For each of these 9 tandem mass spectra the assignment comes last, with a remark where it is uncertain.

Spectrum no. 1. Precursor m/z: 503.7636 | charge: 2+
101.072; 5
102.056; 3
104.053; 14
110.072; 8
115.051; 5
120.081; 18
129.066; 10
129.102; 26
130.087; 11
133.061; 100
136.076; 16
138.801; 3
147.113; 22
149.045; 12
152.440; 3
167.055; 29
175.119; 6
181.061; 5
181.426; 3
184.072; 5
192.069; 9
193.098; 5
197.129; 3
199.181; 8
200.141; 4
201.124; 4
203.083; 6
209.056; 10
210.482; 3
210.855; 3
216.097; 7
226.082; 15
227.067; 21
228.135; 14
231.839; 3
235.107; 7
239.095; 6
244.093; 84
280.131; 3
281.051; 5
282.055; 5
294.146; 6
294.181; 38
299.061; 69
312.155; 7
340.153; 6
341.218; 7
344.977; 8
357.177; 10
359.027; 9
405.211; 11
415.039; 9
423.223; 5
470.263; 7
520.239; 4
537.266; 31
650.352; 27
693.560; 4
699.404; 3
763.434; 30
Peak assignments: 147.113: y1 +K; 294.181: y2 +F; 423.223: y3 +E; 537.266: y4 +N; 650.352: y5 +I; 763.434: y6 +L; 244.093: b2 +N[Deamidated]Q; 357.177: b3 +L; 470.263: b4 +I; 129.102: y1-H2O; 130.087: y1-NH3; 405.211: y3-H2O; 520.239: y4-NH3; 226.082: b2-H2O; 227.067: b2-NH3; 340.153: b3-NH3; 216.097: a2; 200.141: internal IN-CO; 228.135: internal IN; 341.218: internal LIN; 101.072: Q immonium; 102.056: E immonium; 120.081: F immonium
Candidate sequences:
* N[Deamidated]QLINEFK (prob. 0.75)
* NQ[Deamidated]LINEFK (prob. 0.20)
Too few site-determining ions to place the modification firmly.

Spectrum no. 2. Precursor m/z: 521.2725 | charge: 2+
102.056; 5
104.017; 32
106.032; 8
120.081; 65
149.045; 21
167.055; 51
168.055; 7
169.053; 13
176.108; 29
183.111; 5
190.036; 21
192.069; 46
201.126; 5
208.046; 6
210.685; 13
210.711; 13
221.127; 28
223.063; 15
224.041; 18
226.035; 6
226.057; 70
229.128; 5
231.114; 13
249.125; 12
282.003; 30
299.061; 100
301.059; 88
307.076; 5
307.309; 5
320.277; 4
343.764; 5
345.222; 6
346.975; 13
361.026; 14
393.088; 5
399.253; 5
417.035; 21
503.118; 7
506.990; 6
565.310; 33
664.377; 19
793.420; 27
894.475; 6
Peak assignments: 345.222: y3 +VGR[Methyl]; 565.310: y5 +GY; 664.377: y6 +V; 793.420: y7 +E; 894.475: y8 +T; 249.125: b2 +FT; 229.128: y2-NH3; 231.114: b2-H2O; 221.127: a2; 102.056: E immonium; 120.081: F immonium
Candidate sequences:
* FTEVGYVGR[Methyl] (prob. 0.85)
* something else (prob. 0.15)
Cleavages seen: 5 of 8

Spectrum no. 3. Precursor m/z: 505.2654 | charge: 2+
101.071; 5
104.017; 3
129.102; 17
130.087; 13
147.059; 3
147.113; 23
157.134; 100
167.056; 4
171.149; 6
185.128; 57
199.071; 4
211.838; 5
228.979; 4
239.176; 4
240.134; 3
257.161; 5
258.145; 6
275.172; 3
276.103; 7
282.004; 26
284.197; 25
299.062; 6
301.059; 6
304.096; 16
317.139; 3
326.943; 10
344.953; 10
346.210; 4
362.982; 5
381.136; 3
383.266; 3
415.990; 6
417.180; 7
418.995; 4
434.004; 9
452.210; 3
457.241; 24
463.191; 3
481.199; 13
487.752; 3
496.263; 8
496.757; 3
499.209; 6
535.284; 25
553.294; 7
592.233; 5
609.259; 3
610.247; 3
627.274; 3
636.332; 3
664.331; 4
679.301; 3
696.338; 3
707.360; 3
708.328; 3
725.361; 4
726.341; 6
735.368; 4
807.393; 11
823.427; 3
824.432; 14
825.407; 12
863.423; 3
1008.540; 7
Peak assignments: 147.113: y1 +K; 275.172: y2 +Q; 346.210: y3 +A; 499.209: y4 +E[Cation:Al]; 627.274: y5 +Q; 726.341: y6 +V; 825.407: y7 +V; 185.128: b2 +AI; 284.197: b3 +V; 383.266: b4 +V; 664.331: b6 +QE[Cation:Al]; 735.368: b7 +A; 863.423: b8 +Q; 129.102: y1-H2O; 130.087: y1-NH3; 257.161: y2-H2O; 258.145: y2-NH3; 481.199: y4-H2O; 609.259: y5-H2O; 610.247: y5-NH3; 708.328: y6-H2O; 807.393: y7-H2O; 157.134: a2; 636.332: a6; 496.263: parent-H2O²⁺; 496.757: parent-NH3²⁺; 381.136: internal VQE[Cation:Al]; 101.071: Q immonium
Candidate sequences:
* AIVVQEAQK and an aluminium ion in place of three protons (+23.958 Da), position not fixed by the fragments (prob. 0.90)

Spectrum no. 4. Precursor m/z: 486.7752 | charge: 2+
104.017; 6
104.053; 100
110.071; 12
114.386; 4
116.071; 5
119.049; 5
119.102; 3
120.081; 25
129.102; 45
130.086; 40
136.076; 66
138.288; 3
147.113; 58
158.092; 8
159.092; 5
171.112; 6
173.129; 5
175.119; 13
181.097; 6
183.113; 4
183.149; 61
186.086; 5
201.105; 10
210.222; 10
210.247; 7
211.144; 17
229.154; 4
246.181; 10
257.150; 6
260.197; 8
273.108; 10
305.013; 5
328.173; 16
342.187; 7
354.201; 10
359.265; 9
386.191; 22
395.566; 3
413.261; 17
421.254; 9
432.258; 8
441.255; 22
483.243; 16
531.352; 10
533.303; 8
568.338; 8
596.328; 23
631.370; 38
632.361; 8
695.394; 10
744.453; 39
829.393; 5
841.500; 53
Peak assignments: 147.113: y1 +K; 246.181: y2 +V; 359.265: y3 +L; 631.370: y5 +E[Methyl]E; 744.453: y6 +I; 841.500: y7 +P; 421.254: y7²⁺; 342.187: b3 +MPI; 129.102: y1-H2O; 130.086: y1-NH3; 229.154: y2-NH3; 201.105: a2; 183.149: internal PI-CO; 211.144: internal PI; 257.150: internal IE[Methyl]; 273.108: internal E[Methyl]E; 354.201: internal PIE[Methyl]; 386.191: internal IE[Methyl]E; 483.243: internal PIE[Methyl]E; 596.328: internal PIE[Methyl]EL; 695.394: internal PIE[Methyl]ELV; 104.053: M immonium
Candidate sequences:
* MPIE[Methyl]ELVK (prob. 0.45)
* MPIEE[Methyl]LVK (prob. 0.45)
Too few site-determining ions to place the modification firmly.

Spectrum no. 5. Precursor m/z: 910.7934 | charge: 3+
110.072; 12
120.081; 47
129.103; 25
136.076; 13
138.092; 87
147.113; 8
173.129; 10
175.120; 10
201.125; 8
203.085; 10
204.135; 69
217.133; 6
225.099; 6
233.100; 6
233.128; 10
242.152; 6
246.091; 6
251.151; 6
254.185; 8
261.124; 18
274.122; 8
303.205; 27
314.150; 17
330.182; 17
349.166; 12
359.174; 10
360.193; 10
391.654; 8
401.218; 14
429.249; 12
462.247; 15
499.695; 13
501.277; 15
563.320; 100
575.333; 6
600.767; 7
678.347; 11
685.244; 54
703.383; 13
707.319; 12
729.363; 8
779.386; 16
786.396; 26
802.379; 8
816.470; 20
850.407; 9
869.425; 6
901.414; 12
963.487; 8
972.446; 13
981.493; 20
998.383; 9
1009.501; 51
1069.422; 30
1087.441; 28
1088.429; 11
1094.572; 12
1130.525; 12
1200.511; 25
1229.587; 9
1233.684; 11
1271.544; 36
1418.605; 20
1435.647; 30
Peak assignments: 175.120: y1 +R; 349.166: y2 +C[+71.0371]; 462.247: y3 +I; 575.333: y4 +I; 703.383: y5 +Q; 816.470: y6 +I; 251.151: b2 +HL; 981.493: b9; 1094.572: b10 +I; 779.386: b15²⁺; 901.414: b17²⁺ +DE; 850.407: b8-H2O; 963.487: b9-H2O; 110.072: H immonium; 120.081: F immonium
Candidate sequences:
* HLNVSETSLIFGN[+0.9840]GSDEIIQIIC[+71.0371]R (prob. 0.85)
* something else (prob. 0.15)

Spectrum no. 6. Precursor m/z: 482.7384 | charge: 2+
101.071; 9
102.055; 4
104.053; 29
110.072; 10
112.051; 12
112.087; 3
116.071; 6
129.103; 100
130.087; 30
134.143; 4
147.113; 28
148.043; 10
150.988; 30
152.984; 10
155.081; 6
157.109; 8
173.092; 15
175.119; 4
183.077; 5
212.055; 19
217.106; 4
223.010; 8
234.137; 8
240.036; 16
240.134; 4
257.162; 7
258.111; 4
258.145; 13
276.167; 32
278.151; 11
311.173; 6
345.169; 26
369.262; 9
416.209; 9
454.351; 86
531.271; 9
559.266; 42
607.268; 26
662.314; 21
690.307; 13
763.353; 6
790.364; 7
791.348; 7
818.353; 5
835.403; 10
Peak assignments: 147.113: y1 +K; 345.169: b3 +RGM; 416.209: b4 +A; 559.266: b5 +E[Methyl]; 690.307: b6 +M; 129.103: y1-H2O; 130.087: y1-NH3; 257.162: y2-H2O; 258.145: y2-NH3; 790.364: y7-H2O; 791.348: y7-NH3; 531.271: a5; 662.314: a6; 101.071: Q immonium; 104.053: M immonium; 112.087: R-NH3 immonium
Candidate sequences:
* RGMAE[Methyl]MQK (prob. 0.90)
Cleavages seen: 5 of 7

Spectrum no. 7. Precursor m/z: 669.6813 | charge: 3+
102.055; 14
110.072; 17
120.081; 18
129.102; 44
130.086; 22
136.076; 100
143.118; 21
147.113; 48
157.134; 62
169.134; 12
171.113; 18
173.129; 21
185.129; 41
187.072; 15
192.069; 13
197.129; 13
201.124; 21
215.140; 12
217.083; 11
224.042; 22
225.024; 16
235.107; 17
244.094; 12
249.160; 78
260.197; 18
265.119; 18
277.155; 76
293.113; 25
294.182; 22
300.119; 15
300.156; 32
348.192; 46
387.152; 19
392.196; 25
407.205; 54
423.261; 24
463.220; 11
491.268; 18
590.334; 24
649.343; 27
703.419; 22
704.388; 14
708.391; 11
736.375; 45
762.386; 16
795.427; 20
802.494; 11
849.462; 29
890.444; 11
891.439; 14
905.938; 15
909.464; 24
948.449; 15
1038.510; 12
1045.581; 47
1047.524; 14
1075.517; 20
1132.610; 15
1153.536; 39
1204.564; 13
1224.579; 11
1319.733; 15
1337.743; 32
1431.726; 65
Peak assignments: 407.205: y4; 649.343: y7 +GGK; 736.375: y8 +S; 849.462: y9 +L; 1045.581: y11 +PV; 1132.610: y12 +S; 1431.726: y15 +PSD; 277.155: b2 +IY; 348.192: b3 +A; 249.160: a2; 300.119: internal PSD; 300.156: internal AVE; 387.152: internal PSDS; 463.220: internal YAVE; 102.055: E immonium; 110.072: H immonium; 136.076: Y immonium
Candidate sequences:
* IYAVEPSDSPVLSGGKPGPH (prob. 0.90)
Cleavages seen: 9 of 19

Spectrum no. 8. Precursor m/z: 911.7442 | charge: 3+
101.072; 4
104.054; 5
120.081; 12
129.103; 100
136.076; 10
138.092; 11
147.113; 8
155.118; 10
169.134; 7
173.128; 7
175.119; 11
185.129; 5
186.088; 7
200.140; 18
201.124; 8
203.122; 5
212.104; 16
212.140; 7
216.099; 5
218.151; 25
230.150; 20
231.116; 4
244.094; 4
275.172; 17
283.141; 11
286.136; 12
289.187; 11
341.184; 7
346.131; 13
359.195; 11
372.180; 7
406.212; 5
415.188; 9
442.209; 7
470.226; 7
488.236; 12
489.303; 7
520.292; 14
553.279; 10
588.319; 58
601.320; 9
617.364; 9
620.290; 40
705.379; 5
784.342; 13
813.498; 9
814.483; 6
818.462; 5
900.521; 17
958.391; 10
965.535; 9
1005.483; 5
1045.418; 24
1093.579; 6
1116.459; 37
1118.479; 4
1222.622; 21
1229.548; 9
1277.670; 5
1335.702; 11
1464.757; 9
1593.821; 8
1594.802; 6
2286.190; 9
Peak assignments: 175.119: y1 +R; 553.279: y5; 784.342: y7 +GC[+71.0371]; 958.391: y8 +C[+71.0371]; 1045.418: y9 +S; 1116.459: y10 +A; 1229.548: y11 +I; 216.099: b2 +QS; 442.209: b4-H2O; 101.072: a1; 104.054: M immonium; 120.081: F immonium
Candidate sequences:
* QSMLGGGFTIDNPNAIASC[+71.0371]GC[+71.0371]GSSFR picked at isotope +1 (prob. 0.75)
* QSMLGGGFTIDNPN[+0.9840]AIASC[+71.0371]GC[+71.0371]GSSFR (prob. 0.05)
* QSMLGGGFTIDN[+0.9840]PNAIASC[+71.0371]GC[+71.0371]GSSFR (prob. 0.05)
The 1 Da shift has two readings: isotope or deamidation.

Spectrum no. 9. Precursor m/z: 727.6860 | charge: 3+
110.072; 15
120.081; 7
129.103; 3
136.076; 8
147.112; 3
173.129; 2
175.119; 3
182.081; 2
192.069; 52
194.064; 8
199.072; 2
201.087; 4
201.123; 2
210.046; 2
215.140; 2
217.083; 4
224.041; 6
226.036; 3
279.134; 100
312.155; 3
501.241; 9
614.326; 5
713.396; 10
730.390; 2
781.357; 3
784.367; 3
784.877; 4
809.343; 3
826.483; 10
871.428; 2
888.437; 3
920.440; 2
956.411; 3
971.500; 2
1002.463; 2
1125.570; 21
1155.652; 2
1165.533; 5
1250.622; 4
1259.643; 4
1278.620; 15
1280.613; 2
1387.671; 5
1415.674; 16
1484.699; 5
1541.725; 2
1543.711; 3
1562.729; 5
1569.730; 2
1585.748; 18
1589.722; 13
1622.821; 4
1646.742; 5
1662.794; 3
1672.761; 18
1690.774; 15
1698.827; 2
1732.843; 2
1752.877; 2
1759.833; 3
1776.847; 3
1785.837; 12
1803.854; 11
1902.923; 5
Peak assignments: 182.081: y1 +Y; 279.134: y2 +P; 871.428: b8; 1002.463: b9 +M; 1165.533: b10 +Y; 1278.620: b11 +I; 1415.674: b12 +H; 1589.722: b13 +C[+71.0371]; 1690.774: b14 +T; 1803.854: b15 +L; 1902.923: b16 +V; 1672.761: b14-H2O; 1785.837: b15-H2O; 1250.622: a11; 215.140: internal TL; 110.072: H immonium; 136.076: Y immonium
Candidate sequences:
* SDIGRENVMYIHC[+71.0371]TLVPY (prob. 0.90)

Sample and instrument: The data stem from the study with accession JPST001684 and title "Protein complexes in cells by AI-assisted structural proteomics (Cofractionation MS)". Sampled organism(s): Bacillus subtilis subsp. subtilis str. 168. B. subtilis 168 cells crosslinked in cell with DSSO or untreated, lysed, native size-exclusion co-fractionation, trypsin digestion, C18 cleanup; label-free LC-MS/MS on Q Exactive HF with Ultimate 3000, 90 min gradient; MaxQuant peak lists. Cleaved with trypsin.